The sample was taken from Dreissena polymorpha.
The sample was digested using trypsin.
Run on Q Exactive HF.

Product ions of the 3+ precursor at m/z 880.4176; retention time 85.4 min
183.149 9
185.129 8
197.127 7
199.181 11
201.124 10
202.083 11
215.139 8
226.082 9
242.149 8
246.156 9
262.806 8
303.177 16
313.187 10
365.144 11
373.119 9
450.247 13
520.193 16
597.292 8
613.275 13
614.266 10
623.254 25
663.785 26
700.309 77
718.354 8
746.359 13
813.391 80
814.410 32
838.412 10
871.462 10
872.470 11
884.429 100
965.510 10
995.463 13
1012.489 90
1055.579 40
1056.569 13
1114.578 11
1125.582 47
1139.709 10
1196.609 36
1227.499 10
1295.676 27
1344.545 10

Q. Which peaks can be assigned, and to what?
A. 246.156 [y2 +AR], 303.177 [y3 +G], 450.247 [y4 +F], 613.275 [y5 +M[Dioxidation]], 700.309 [y6 +S], 813.391 [y7 +L], 884.429 [y8 +A], 1012.489 [y9 +Q], 1125.582 [y10 +L], 1196.609 [y11 +A], 1295.676 [y12 +V], 202.083 [b2 +NS], 365.144 [b3 +Y], 995.463 [y9-NH3], 1227.499 [b12-H2O], 185.129 [internal AL], 201.124 [internal TV], 242.149 [internal LQ], 313.187 [internal ALQ]

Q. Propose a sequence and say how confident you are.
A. NSYGGFSSTQDTVVALQALSM[Dioxidation]FGAR 0.90